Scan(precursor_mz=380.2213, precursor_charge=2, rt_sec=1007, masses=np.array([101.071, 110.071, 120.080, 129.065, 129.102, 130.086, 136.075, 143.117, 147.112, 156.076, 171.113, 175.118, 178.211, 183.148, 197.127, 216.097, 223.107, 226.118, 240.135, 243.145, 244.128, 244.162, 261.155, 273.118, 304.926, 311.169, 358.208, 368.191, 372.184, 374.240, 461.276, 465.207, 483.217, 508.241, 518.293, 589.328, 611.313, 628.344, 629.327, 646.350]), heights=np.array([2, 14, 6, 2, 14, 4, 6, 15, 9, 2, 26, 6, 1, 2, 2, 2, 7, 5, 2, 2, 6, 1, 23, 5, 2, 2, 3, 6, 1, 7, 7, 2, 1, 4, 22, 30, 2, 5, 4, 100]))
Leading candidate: LGAGSLNK
Chance of being right: 0.99
Modifications: none
Molecular formula: C32H58N10O11
Calculated mass: 758.4287 Da
Error: -0.8 ppm
Intensity explained: 80%
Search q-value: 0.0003
Measured neutral mass: 758.428 Da
Order not fixed by the main ion series: none
Fragment ions: 147.112 is y1 | 261.155 is y2 | 374.240 is y3 | 461.276 is y4 | 518.293 is y5 | 589.328 is y6 | 646.350 is y7 | 171.113 is b2 | 129.102 is y1-H2O | 130.086 is y1-NH3 | 243.145 is y2-H2O | 244.128 is y2-NH3 | 628.344 is y7-H2O | 629.327 is y7-NH3 | 368.191 is b5-H2O | 143.117 is a2 | 101.071 is GA-CO internal | 129.065 is GA internal | 216.097 is AGS internal | 273.118 is GAGS internal | 372.184 is GSLN internal

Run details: The sample: run type: standard; material: synthetic tryptic peptide pool. Instrument: Orbitrap Fusion ETD; fragmentation: HCD. The sample consists of synthetic peptides.